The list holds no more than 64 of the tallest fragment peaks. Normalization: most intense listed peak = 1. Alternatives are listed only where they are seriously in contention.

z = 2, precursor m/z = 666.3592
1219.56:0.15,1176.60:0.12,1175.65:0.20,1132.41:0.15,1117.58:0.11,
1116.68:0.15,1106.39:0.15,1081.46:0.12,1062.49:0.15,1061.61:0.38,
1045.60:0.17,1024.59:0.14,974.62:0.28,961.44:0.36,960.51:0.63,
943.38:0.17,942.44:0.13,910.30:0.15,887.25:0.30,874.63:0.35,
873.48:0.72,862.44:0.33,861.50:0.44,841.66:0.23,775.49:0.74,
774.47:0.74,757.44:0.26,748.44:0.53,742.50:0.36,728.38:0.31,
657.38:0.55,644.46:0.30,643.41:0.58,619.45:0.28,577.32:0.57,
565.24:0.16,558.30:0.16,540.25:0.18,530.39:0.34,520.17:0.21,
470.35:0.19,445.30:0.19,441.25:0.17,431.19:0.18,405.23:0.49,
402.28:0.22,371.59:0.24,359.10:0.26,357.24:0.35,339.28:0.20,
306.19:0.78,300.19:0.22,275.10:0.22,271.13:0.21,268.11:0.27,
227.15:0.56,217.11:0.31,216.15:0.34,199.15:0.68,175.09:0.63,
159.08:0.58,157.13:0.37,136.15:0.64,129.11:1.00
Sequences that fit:
1. GVNTSVMLQNLR (confidence 99%)
PTMs: none
Elemental formula: C55H98N18O18S
Intensity explained: 41%
Bond coverage: 9 of 11
Measured neutral mass: 1330.704 Da
Explained peaks: 129.11: a2; 157.13: b2; 175.09: y1; 271.13: b3; 402.28: y3; 431.19: a5; 441.25: b5-H2O; 530.39: y4; 540.25: b6-H2O; 558.30: b6; 643.41: y5; 644.46: y5 M+1; 657.38: precursor-H2O(2+); 757.44: y6-NH3; 774.47: y6; 873.48: y7; 874.63: y7 M+1; 960.51: y8; 961.44: y8 M+1; 1061.61: y9; 1062.49: y9 M+1; 1175.65: y10; 1176.60: y10 M+1

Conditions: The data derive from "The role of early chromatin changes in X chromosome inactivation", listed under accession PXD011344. The specimen is from Mus musculus. Sample details: strain: TX1072 female embryonic stem cell line or derived clone; material: embryonic stem cell nuclear extract; extract: anti-FLAG immunoprecipitation, on-bead digest. Proteins were cut into peptides with trypsin. Data were collected with HCD fragmentation on Orbitrap Fusion. MS2 resolution: low (0.5 m/z tolerance).